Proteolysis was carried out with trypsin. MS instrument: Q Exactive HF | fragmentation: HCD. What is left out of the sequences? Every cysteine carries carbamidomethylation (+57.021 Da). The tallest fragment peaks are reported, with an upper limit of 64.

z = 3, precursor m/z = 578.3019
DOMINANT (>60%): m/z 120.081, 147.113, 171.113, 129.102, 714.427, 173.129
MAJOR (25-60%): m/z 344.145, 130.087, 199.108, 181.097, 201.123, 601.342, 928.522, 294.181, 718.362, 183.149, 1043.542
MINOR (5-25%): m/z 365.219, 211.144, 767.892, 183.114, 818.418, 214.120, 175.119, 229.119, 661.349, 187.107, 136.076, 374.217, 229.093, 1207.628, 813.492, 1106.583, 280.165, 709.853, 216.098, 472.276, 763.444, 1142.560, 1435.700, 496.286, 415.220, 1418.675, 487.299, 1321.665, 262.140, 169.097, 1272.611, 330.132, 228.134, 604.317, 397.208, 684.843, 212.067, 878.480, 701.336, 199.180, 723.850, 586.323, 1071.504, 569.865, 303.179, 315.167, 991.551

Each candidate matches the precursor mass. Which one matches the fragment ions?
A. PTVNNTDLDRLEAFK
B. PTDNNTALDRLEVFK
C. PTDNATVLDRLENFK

Which one? A, PTVNNTDLDRLEAFK. Compare the matched b and y ions: 19 for A, 5 for B and 5 for C.

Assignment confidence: 0.99
Matched peaks:
* 120.081 = imm(F)
* 129.102 = y(1)-H2O
* 130.087 = y(1)-NH3
* 147.113 = y(1)
* 171.113 = a(2)
* 173.129 = internal-TV-CO
* 181.097 = b(2)-H2O
* 183.114 = y(3)^2
* 199.108 = b(2)
* 201.123 = internal-TV
* 214.120 = internal-VN
* 216.098 = internal-NT
* 229.093 = internal-NN
* 229.119 = internal-DL
* 280.165 = b(3)-H2O
* 294.181 = y(2)
* 315.167 = internal-TVN
* 344.145 = internal-DLD
* 365.219 = y(3)
* 496.286 = y(8)^2
* 604.317 = y(10)^2
* 661.349 = y(11)^2
* 684.843 = b(12)^2
* 709.853 = y(12)-NH3^2
* 718.362 = y(12)^2
* 763.444 = y(6)
* 767.892 = y(13)^2
* 818.418 = y(14)^2
* 878.480 = y(7)
* 991.551 = y(8)
* 1106.583 = y(9)
* 1207.628 = y(10)
* 1321.665 = y(11)
* 1418.675 = y(12)-NH3
* 1435.700 = y(12)